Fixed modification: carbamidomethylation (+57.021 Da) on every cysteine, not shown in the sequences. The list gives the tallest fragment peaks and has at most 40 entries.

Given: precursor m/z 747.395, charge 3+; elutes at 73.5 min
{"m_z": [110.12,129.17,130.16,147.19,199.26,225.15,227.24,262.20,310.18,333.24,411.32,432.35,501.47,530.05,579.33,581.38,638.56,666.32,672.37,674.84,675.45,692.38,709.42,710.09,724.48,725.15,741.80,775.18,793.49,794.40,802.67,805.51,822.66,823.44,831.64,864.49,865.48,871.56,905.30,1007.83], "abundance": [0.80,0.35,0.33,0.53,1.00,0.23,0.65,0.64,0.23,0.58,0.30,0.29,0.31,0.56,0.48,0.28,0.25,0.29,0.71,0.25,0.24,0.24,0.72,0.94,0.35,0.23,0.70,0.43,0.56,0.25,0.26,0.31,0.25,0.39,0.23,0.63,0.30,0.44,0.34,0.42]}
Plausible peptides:
  LLTTAHSVPFDGHATLFVADK | 0.99
Elemental formula: C103H158N26O30; Matched intensity: 84%; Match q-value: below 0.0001; Order not fixed by the main ion series: T4-A5, S7-V8, P9-D11
Assignments:
110.12 → immonium H
129.17 → y1-H2O
147.19 → y1
199.26 → a2
227.24 → b2
262.20 → y2
310.18 → b3-H2O or b6-H2O++
333.24 → y3
411.32 → b4-H2O
432.35 → y4
501.47 → y9++
530.05 → y10++
579.33 → y5
581.38 → y16+++
638.56 → y18+++
672.37 → y19+++
675.45 → y6-NH3
692.38 → y6
709.42 → y13++
724.48 → b7 or b14++
741.80 → parent-H2O+++
775.18 → b15++
793.49 → y7
794.40 → y7 13C
802.67 → y15++
805.51 → b8-H2O
822.66 → b16-H2O++
823.44 → b8
831.64 → b16++
864.49 → y8
865.48 → y8 13C
905.30 → b17++
1007.83 → y19++

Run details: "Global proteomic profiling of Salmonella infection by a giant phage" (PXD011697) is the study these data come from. Sample details: organism: Salmonella enterica serovar Typhimurium; material: cells; medium: M9CA medium with glucose. Cleaved with trypsin. Measured on Orbitrap Fusion Lumos. Fragment m/z values are accurate only to about 0.5.